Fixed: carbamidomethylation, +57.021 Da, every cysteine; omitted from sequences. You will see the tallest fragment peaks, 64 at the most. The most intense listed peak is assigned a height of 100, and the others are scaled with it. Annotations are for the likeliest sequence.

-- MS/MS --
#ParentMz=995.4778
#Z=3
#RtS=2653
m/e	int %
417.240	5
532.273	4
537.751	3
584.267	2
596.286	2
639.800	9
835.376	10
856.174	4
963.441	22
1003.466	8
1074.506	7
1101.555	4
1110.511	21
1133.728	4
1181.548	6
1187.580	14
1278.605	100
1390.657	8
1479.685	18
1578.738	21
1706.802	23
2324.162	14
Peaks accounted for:
417.240 y3
532.273 y4
835.376 y7
963.441 y9
1110.511 y10
1181.548 y11
1278.605 y12
639.800 y12^2+
1003.466 b8
1074.506 b9
537.751 b9^2+
1187.580 b10
1479.685 b12
1578.738 b13
1706.802 b14
Match: ITM(ox)EDFLHAIYEVQPAFGASTDDLER (fairly high)
Modified residues: oxidation on M3 | Calculated mass: 2983.3910 Da | Mass error: +6.9 ppm | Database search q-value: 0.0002 | Neutral mass: 2983.412 Da | Order not shown by the fragments: I1-H8, Y11-E12, G18-A19, S20-D22, L24-R26

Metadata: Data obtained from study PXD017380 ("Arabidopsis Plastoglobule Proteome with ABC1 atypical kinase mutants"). Material from Arabidopsis thaliana was analysed. The sample: strain: Col-0; time: 2.5 weeks growth; medium: soil, 16 hour photoperiod. Enzyme used for proteolysis: trypsin. Mass spectrometer used: Q Exactive.